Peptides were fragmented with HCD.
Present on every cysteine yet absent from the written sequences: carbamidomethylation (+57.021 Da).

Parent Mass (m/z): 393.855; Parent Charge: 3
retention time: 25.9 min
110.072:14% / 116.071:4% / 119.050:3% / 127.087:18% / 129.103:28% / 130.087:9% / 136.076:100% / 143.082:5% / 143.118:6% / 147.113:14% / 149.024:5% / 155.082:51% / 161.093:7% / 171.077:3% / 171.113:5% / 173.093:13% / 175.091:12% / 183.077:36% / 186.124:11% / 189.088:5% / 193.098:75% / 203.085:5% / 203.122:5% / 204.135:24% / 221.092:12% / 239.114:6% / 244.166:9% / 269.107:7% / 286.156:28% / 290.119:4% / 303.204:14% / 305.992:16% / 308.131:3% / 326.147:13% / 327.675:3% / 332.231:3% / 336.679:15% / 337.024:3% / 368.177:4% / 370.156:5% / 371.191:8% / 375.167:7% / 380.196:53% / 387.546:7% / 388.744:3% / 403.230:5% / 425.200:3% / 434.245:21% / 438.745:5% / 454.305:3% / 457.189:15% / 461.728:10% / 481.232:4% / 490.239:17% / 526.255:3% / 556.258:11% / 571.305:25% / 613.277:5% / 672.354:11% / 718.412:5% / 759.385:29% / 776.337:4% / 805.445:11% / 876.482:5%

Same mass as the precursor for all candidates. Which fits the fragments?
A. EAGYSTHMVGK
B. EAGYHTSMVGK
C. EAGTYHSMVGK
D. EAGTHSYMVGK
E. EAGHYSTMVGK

Candidate A, EAGYSTHMVGK. How many b and y ions match? 12 for A, 8 for B, 6 for C, 6 for D and 6 for E.

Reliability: near certain
Ions assigned:
110.072: imm(H)
129.103: y1-H2O+
130.087: y1-NH3+
136.076: imm(Y)
147.113: y1+
161.093: int(ST-CO)
171.077: int(ST-H2O)
173.093: a2+
183.077: b2-H2O+
186.124: y2-H2O+
189.088: int(ST)
193.098: int(GY-CO)
204.135: y2+
221.092: int(GY)
239.114: int(TH)
269.107: int(HM)
286.156: y5++
303.204: y3+
326.147: int(STH)
327.675: y6-H2O++
336.679: y6++
368.177: int(HMV)
370.156: int(THM)
371.191: y7-H2O++
380.196: y7++
425.200: int(HMVG)
434.245: y4+
457.189: int(STHM)
461.728: y8++
481.232: y9-H2O++
490.239: y9++
571.305: y5+
672.354: y6+
759.385: y7+